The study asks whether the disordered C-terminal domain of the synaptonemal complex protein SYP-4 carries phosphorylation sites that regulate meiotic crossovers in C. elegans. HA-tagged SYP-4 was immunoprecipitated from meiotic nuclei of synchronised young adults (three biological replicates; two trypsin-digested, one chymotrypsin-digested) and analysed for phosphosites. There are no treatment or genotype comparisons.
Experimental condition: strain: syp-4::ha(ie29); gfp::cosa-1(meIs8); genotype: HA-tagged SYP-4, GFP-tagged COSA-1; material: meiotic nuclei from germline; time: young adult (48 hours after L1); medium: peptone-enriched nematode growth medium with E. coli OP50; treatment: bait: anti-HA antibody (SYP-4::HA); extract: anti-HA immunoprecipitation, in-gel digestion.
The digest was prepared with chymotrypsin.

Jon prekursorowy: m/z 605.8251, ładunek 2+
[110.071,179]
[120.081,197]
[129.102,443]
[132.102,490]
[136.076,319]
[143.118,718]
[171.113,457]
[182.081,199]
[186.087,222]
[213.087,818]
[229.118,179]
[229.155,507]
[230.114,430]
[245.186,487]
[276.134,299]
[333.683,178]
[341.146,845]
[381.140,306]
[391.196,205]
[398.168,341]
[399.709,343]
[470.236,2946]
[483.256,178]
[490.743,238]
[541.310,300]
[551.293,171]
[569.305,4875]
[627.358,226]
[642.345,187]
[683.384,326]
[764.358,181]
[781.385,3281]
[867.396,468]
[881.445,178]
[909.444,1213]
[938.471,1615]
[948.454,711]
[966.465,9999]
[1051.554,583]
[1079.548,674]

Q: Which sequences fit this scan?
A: RPTDVPDQGLL - 99%

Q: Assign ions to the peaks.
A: 132.102 y1, 143.118 internal-GL-CO, 171.113 internal-GL, 186.087 internal-QG, 213.087 internal-PD, 245.186 y2, 333.683 b6++, 341.146 internal-PDQ, 391.196 b7++, 398.168 internal-PDQG, 470.236 b4, 541.310 a5, 551.293 b5-H2O, 569.305 b5, 642.345 y6, 764.358 b7-NH3, 781.385 b7, 881.445 a8, 909.444 b8, 938.471 a9, 948.454 b9-H2O, 966.465 b9, 1051.554 a10, 1079.548 b10

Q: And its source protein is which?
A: Serine/threonine-protein phosphatase PP1-beta (gsp-2, P48727), residues 190 to 200.